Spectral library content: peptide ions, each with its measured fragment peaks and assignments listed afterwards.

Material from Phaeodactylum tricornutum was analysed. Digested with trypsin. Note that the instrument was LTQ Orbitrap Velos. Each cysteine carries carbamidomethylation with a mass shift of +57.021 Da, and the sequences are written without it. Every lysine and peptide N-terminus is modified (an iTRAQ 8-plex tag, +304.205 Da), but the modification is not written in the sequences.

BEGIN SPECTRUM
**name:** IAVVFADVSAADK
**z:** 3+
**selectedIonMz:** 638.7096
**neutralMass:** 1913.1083
#mass/charge  relative abundance (%)  assignment
1020.6000  77  b7
1019.5980  7
1009.5430  6  y7
905.5730  15  b6
894.5190  6  y6
849.4600  5
834.5360  27  b5
795.4480  55  y5
708.4150  33  y4
687.4670  100  b4
686.4680  6
632.3910  5
603.8520  6
588.3990  74  b3
566.3410  47  y2
489.3300  32  b2
453.2890  13
451.3150  54  y1
433.2090  11  VFAD internal
418.2950  22  b1
417.7720  23
355.1600  5
344.2370  29
334.1400  27  FAD internal
305.2090  14  cleaved tag
294.7030  8
284.1240  7
257.0930  9
247.1440  5  VF internal
223.2010  11
221.1940  8
219.1940  20
205.1900  5
201.1840  15
191.0850  21
187.1070  10  VS internal
159.0760  11  SA internal
145.1030  6
136.0760  5
131.0810  7  SA-CO internal
END SPECTRUM
Reliability: 0.99

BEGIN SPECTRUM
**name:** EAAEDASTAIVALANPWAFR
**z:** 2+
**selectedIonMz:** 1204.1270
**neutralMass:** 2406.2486
#mass/charge  relative abundance (%)  assignment
1975.0210  9
1902.9709  7  y18
1702.8580  8  y16
1587.8630  28  y15
1517.8180  9
1516.8590  10
1429.7970  8  y13
1328.7510  14  y12
1150.5460  14  b9
1144.6360  16  y10
1132.5400  8  b9-H2O
1079.4969  7  b8
1061.5120  8  b8-H2O
1045.5520  14  y9
978.4600  8  b7
891.4340  10  b6
861.4300  10  y7
820.3950  39  b5
790.3980  8  y6
773.3710  8  y6-NH3
705.3690  14  b4
677.3680  9
676.3560  32  y5
659.3300  23  y5-NH3
576.3260  20  b3
566.7720  11
505.2890  42  b2
477.2940  11  a2
469.2190  7  ANPW internal
434.2520  100  b1
406.2570  12  a1
393.2250  8  y3
355.1750  18  PWA internal
305.2100  8  cleaved tag
284.1390  15  PW internal
256.1440  13  PW-CO internal
219.1940  10
203.1830  8
201.1840  24
175.1190  33  y1
END SPECTRUM
Reliability: 0.99